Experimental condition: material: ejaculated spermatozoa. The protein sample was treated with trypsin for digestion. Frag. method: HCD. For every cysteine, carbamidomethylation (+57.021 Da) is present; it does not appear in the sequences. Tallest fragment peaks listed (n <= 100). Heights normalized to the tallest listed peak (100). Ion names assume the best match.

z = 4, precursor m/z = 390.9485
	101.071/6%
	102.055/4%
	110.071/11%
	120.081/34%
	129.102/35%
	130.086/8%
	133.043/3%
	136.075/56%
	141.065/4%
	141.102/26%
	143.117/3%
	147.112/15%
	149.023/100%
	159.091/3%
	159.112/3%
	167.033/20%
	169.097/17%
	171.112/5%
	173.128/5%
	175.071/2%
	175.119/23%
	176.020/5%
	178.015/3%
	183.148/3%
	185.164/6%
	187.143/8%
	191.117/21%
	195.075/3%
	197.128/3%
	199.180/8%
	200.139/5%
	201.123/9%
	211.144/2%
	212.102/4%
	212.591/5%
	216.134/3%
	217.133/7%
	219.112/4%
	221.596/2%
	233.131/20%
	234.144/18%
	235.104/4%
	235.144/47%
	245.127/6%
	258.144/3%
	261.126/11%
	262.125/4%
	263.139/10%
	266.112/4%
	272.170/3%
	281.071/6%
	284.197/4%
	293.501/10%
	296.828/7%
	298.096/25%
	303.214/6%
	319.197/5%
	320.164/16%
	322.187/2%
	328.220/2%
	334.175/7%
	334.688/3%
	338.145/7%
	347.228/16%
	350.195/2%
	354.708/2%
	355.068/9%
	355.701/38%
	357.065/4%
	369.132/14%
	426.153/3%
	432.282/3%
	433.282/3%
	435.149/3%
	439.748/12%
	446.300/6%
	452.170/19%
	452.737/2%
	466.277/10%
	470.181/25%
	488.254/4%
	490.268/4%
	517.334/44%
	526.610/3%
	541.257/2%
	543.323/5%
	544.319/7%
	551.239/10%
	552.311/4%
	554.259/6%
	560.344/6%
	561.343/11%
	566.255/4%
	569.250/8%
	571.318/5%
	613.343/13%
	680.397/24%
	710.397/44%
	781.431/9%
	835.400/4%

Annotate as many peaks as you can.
[(175.119, "y1 +R"), (303.214, "y2 +K"), (466.277, "y3 +Y"), (613.343, "y4 +F"), (710.397, "y5 +P"), (355.701, "y5(2+)"), (781.431, "y6 +A"), (439.748, "y7(2+) +P"), (293.501, "y7(3+)"), (298.096, "b2 +CH"), (369.132, "b3 +A"), (470.181, "b4 +T"), (569.250, "b5 +V"), (488.254, "y8-NH3(2+)"), (452.170, "b4-H2O"), (551.239, "b5-H2O"), (133.043, "a1"), (541.257, "a5"), (110.071, "imm(H)"), (120.081, "imm(F)"), (136.075, "imm(Y)")]

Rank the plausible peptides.
1. CHATVNPAPFYKR: 0.99

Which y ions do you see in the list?
y1, y2, y3, y4, y5, y6 and y7.

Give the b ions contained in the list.
b2, b3, b4 and b5.

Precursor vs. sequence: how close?
m/z calculated: 390.9490. Resulting error: -1.2 ppm.